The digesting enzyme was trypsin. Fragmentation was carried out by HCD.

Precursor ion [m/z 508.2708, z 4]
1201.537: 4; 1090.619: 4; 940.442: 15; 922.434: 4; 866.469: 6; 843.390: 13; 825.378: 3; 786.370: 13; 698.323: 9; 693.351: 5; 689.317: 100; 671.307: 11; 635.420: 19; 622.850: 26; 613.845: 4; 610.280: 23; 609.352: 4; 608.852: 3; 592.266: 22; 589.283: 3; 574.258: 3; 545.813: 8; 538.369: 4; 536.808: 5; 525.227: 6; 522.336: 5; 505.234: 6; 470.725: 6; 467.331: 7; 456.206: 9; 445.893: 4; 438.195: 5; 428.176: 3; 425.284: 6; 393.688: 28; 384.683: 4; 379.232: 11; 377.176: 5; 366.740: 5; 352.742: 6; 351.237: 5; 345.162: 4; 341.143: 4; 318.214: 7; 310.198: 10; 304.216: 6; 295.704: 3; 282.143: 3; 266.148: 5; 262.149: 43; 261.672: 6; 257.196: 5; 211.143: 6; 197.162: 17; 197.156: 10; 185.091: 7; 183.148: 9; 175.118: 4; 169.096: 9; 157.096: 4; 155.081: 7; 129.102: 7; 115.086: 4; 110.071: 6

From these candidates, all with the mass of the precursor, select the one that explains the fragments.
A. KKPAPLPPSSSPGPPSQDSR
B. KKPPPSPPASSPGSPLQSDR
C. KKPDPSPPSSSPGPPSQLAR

A = KKPAPLPPSSSPGPPSQDSR. The matched b and y ions number 25 for A, 5 for B and 4 for C.

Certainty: 0.99
Peak assignments: 129.102 -> b2^2, 155.081 -> int. PG, 157.096 -> int. PS-28, 169.096 -> int. PA, 175.118 -> y1, 183.148 -> int. PL-28, 185.091 -> int. PS, 211.143 -> int. PL, 257.196 -> b2, 261.672 -> b5^2, 262.149 -> y2, 266.148 -> int. PAP, 282.143 -> int. PPS, 318.214 -> b6^2, 345.162 -> y6^2, 366.740 -> b7^2, 377.176 -> y3, 379.232 -> int. PAPL, 384.683 -> y7-18^2, 393.688 -> y7^2, 425.284 -> b4, 428.176 -> int. PSQD, 456.206 -> int. PPSSS, 470.725 -> y9^2, 505.234 -> y4, 522.336 -> b5, 525.227 -> int. PPSQD, 536.808 -> b11-18^2, 545.813 -> b11^2, 574.258 -> y5-18, 592.266 -> y5, 613.845 -> b13-18^2, 622.850 -> b13^2, 635.420 -> b6, 671.307 -> y6-18, 689.317 -> y6, 698.323 -> y14^2, 786.370 -> y7, 825.378 -> y8-18, 843.390 -> y8, 922.434 -> y9-18, 940.442 -> y9, 1090.619 -> b11, 1201.537 -> y12